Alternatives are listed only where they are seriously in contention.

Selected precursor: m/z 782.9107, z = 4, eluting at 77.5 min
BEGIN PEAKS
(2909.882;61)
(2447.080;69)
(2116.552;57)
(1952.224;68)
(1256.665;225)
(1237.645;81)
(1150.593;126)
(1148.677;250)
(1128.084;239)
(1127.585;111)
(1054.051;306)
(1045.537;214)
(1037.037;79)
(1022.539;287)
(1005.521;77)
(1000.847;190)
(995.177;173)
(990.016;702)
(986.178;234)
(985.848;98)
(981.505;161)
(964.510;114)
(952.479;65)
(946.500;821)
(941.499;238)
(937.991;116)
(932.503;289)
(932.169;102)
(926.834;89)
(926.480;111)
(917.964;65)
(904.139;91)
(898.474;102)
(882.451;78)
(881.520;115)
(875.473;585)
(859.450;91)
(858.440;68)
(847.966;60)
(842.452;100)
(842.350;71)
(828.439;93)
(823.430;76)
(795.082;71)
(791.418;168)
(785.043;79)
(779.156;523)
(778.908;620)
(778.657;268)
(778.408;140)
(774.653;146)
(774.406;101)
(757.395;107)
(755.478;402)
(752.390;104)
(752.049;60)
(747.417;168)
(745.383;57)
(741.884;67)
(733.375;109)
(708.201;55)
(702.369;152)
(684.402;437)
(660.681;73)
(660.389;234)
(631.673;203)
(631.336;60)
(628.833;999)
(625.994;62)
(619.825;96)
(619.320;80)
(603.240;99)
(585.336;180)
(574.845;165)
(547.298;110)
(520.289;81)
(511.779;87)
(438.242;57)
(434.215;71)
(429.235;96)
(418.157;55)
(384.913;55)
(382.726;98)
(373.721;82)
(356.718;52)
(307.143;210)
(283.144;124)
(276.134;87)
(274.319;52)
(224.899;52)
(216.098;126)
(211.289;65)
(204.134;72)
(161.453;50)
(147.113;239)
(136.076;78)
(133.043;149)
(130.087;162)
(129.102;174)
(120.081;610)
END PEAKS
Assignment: NYRLLSQFQSPYTGRIYGRHITGLC(cam)K
How sure: 90%
PTMs: carbamidomethylation on C25; Formula: C140H218N42O38S; Share of listed intensity explained: 53%; Bonds covered: 12 of 25; Stretches of unproven order: Y2-R3, P11-R19, H20-L24
Peak identities: 120.081 imm. F, 129.102 y1-18, 130.087 y1-17, 133.043 imm. C(cam), 136.076 imm. Y, 147.113 y1, 216.098 internal SQ, 276.134 internal QF, 307.143 y2, 429.235 b7-18^2+, 434.215 b3, 438.242 b7^2+, 511.779 b8^2+, 547.298 b4, 619.320 b10^2+, 619.825 b10^2+ isotope, 631.336 y16^3+, 660.389 b5, 747.417 b6, 752.049 y19^3+, 752.390 y19^3+ isotope, 778.408 precursor-18^4+, 778.657 precursor-17^4+, 778.908 precursor-17^4+ isotope, 779.156 precursor-17^4+ 2nd isotope, 828.439 y7, 858.440 b7-17, 875.473 b7, 937.991 y16-17^2+, 941.499 b24^3+, 946.500 y16^2+, 981.505 y17-17^2+, 990.016 y17^2+, 1005.521 y25^3+, 1022.539 b8, 1045.537 y18-17^2+, 1054.051 y18^2+, 1127.585 y19^2+, 1128.084 y19^2+ isotope, 1150.593 b9, 1237.645 b10

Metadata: Organism of origin: Trichoplusia ni. Sample conditions: strain: High Five cells; material: purified recombinant human UBR4/KCMF1/CALM1 complex with copurified insect proteins; extract: HisTrap affinity and size-exclusion purification. Digestion was done with trypsin. Instrument: Orbitrap Exploris 480 (fragmentation by HCD).